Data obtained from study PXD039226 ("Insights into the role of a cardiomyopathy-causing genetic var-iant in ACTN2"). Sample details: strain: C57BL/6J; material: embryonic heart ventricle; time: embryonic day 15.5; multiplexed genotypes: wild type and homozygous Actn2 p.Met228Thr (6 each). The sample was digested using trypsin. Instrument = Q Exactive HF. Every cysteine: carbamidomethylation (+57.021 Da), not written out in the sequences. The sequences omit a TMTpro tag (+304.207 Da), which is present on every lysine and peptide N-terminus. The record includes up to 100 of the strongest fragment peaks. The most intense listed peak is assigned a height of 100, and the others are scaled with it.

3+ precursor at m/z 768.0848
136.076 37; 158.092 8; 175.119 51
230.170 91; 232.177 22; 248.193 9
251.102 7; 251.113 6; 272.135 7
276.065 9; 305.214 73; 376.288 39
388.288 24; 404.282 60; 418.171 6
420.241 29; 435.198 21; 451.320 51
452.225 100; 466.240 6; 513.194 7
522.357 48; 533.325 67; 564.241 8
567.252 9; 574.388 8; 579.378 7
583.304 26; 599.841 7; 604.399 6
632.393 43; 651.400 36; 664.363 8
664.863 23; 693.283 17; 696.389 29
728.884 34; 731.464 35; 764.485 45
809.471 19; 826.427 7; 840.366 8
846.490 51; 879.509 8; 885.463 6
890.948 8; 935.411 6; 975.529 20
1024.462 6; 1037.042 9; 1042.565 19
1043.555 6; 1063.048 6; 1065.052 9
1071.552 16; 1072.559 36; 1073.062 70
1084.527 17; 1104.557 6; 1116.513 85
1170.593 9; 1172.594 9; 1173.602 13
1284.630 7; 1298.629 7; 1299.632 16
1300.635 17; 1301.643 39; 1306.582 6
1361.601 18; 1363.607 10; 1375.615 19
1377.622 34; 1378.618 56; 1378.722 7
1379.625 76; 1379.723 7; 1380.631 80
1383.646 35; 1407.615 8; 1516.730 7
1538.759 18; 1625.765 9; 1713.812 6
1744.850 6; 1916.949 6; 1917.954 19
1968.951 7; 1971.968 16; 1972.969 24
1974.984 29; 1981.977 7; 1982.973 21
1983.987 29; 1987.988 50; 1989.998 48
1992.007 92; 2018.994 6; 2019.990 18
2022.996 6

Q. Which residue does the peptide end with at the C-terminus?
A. Lysine (K)

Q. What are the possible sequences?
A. VEVVDEERYDIEAK
Certainty: 0.99

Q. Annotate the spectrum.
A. 136.08 -> imm Y, 305.21 -> whole tag, 376.29 -> a1, 404.28 -> b1, 435.20 -> internal RYD, 451.32 -> y1, 522.36 -> y2, 533.33 -> b2, 564.24 -> internal ERYD, 599.84 -> y7++, 604.40 -> a3, 632.39 -> b3, 651.40 -> y3, 664.36 -> y8++, 728.88 -> y9++, 731.46 -> b4, 764.49 -> y4, 826.43 -> b11++, 846.49 -> b5, 879.51 -> y5, 885.46 -> y12++, 890.95 -> b12++, 975.53 -> b6, 1042.57 -> y6, 1538.76 -> b10